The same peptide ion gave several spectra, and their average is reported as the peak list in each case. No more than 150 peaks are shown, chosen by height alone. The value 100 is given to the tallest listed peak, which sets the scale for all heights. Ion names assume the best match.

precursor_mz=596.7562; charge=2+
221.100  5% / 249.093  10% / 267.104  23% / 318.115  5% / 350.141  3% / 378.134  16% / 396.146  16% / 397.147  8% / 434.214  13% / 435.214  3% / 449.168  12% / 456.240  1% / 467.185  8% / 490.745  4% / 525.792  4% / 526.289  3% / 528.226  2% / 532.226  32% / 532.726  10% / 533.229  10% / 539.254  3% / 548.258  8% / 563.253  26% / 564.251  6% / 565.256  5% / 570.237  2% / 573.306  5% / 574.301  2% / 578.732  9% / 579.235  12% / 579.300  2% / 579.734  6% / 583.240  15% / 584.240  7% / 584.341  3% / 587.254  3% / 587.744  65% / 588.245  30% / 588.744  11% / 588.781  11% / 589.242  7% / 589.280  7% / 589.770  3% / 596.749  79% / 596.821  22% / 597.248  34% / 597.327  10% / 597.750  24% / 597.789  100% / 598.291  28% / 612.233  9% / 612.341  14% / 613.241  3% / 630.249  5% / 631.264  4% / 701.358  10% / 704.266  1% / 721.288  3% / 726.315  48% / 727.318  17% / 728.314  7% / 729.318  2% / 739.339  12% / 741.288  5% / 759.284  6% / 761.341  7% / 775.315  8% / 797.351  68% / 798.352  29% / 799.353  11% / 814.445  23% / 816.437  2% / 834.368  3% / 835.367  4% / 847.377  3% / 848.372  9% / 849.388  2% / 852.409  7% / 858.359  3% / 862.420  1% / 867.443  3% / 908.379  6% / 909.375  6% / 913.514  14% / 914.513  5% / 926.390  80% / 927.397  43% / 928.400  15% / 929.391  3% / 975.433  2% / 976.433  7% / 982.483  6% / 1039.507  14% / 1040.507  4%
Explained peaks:
  434.214 y3 +VC[Carbamidomethyl]R
  563.253 y4 +E
  726.315 y5 +Y
  797.351 y6 +A
  926.390 y7 +E
  532.226 y8^2+ +H
  267.104 b2 +EH
  396.146 b3 +E
  467.185 b4 +A
  630.249 b5 +Y
  759.284 b6 +E
  858.359 b7 +V
  318.115 y2-NH3
  908.379 y7-H2O
  909.375 y7-NH3
  249.093 b2-H2O
  378.134 b3-H2O
  449.168 b4-H2O
  612.233 b5-H2O
  587.744 parent-H2O^2+
  596.749 parent^2+
  397.147 b3 iso1
  435.214 y3 iso1
  532.726 y8^2+ iso1
  533.229 y8^2+ iso2
  564.251 y4 iso1
  588.245 parent-H2O^2+ iso1
  588.744 parent-H2O^2+ iso2
  589.242 parent-H2O^2+ iso3
  597.248 parent^2+ iso1
  597.750 parent^2+ iso2
  613.241 b5-H2O iso1
  727.318 y5 iso1
  728.314 y5 iso2
  729.318 y5 iso3
  798.352 y6 iso1
  799.353 y6 iso2
  927.397 y7 iso1
  928.400 y7 iso2
  929.391 y7 iso3
What it could be: {"EHEAYEVC[Carbamidomethyl]R": 0.99}
Mods: carbamidomethylation on C8 | Molecular formula: C49H73N15O18S | Calculated monoisotopic mass: 1191.4979 Da | Bonds covered: 7 of 8

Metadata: This sample is of Zea mays origin. Fragmentation by CID.